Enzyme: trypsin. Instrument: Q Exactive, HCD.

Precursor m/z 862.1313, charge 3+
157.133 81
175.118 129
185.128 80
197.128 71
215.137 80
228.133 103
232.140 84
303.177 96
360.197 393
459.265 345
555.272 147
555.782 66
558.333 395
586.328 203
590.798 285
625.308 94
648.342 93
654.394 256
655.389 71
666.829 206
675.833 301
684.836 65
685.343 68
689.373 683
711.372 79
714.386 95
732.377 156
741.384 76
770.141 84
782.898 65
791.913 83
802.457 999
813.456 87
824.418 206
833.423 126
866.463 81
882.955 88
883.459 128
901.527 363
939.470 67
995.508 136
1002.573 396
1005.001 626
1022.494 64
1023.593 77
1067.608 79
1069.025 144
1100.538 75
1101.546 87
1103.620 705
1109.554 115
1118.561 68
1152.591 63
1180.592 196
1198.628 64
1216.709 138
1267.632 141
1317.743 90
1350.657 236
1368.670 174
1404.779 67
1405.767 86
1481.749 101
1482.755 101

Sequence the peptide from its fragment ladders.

A precursor at m/z 862.1313 with charge 3+ means a neutral mass of 2583.372 Da.

Start at 19.018 (water plus a proton) and follow the y series from the C-terminus:
y1 175.118: +156.100 = R
y2 232.140: +57.022 = G
y3 303.177: +71.037 = A
y4 360.197: +57.020 = G
y5 459.265: +99.068 = V
y6 558.333: +99.068 = V
y7 689.373: +131.040 = M
y8 802.457: +113.084 = L/I
y9 901.527: +99.070 = V
y10 1002.573: +101.046 = T
y11 1103.620: +101.047 = T
y12 1216.709: +113.089 = L/I
y13 1317.743: +101.034 = T
y14 1404.779: +87.036 = S
End of the y ladder to MH+: 1179.60 = a stretch that the mass alone does not identify

b series read N-terminus first; origin at a proton (1.007):
b2 185.128: +184.121 = a gap that could be A + L/I
b(n) 654.394: +469.266 = a stretch that the mass alone does not identify
b(n) 866.463: +212.069 = a gap that could be D + P
b(n) 995.508: +129.045 = E
b(n) 1109.554: +114.046 = N
b(n) 1180.592: +71.038 = A
b(n) 1267.632: +87.040 = S
b(n) 1368.670: +101.038 = T
b(n) 1481.749: +113.079 = L/I

Sequence with mass gaps: [gap 184.121][gap 469.266][gap 212.069]ENASTLTTVLMVVGAGR. L is written for L/I.

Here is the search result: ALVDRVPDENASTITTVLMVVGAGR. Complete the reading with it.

Gap 184.121 -> AL (184.121)
Gap 469.266 -> VDRV (469.265)
Gap 212.069 -> PD (212.080)
Its calculated mass is 2583.369 Da, and the precursor gives 2583.372.

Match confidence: 99%
Peak annotations: a2+ = 157.133; y1+ = 175.118; b2+ = 185.128; internal-VP = 197.128; internal-TI = 215.137; internal-VGA = 228.133; y2+ = 232.140; y3+ = 303.177; y4+ = 360.197; y5+ = 459.265; y6+ = 558.333; b11++ = 590.798; b12-H2O++ = 625.308; b6+ = 654.394; b13-H2O++ = 675.833; b13++ = 684.836; b13++ 13C = 685.343; y7+ = 689.373; b14-H2O++ = 732.377; b14++ = 741.384; b15-H2O++ = 782.898; y8+ = 802.457; b16-H2O++ = 833.423; b8+ = 866.463; b17-H2O++ = 882.955; b17-H2O++ 13C = 883.459; y9+ = 901.527; b9+ = 995.508; y10+ = 1002.573; y11+ = 1103.620; b10+ = 1109.554; a11+ = 1152.591; b11+ = 1180.592; y12+ = 1216.709; b12+ = 1267.632; y13+ = 1317.743; b13-H2O+ = 1350.657; b13+ = 1368.670; y14+ = 1404.779; b14+ = 1481.749; b14+ 13C = 1482.755